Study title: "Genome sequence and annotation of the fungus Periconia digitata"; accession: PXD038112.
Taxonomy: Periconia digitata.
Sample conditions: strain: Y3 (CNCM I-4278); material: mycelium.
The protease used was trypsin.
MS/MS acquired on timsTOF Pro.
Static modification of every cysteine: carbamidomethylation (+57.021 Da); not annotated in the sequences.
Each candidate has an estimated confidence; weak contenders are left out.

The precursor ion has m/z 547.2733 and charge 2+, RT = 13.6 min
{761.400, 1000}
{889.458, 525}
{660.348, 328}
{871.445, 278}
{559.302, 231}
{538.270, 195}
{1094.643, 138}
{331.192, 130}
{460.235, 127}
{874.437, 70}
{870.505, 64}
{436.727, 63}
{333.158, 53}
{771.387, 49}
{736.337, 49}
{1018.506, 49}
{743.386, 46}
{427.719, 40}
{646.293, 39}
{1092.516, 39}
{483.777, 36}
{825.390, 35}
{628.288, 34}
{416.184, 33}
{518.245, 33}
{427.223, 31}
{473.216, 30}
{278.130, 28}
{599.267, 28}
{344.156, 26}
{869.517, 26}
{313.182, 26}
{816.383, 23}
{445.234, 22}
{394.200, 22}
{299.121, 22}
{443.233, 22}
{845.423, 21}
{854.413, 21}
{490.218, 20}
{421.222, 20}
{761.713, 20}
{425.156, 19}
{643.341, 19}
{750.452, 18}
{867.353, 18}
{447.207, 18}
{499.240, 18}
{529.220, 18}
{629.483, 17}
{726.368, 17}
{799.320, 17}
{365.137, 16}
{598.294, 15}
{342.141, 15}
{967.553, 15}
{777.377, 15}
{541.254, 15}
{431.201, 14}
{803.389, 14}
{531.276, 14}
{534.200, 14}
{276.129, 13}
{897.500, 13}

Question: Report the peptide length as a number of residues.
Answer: Peptide length = 10 residues.

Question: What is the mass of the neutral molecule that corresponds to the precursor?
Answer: M = (m/z − 1.00728) × 2 = 1092.532 Da.

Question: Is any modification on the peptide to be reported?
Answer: No, none.

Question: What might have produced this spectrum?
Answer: GFQTTVESPK
Conf.: 99%
Competing matches: none

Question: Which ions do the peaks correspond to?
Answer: y3 at 331.192; y4 at 460.235; y5 at 559.302; y6 at 660.348; y7 at 761.400; y8 at 889.458; y8++ at 445.234; b3 at 333.158; y3-H2O at 313.182; y6-NH3 at 643.341; y7-H2O at 743.386; y8-H2O at 871.445; y8-NH3++ at 436.727; y9-H2O at 1018.506; b4-H2O at 416.184; precursor-H2O++ at 538.270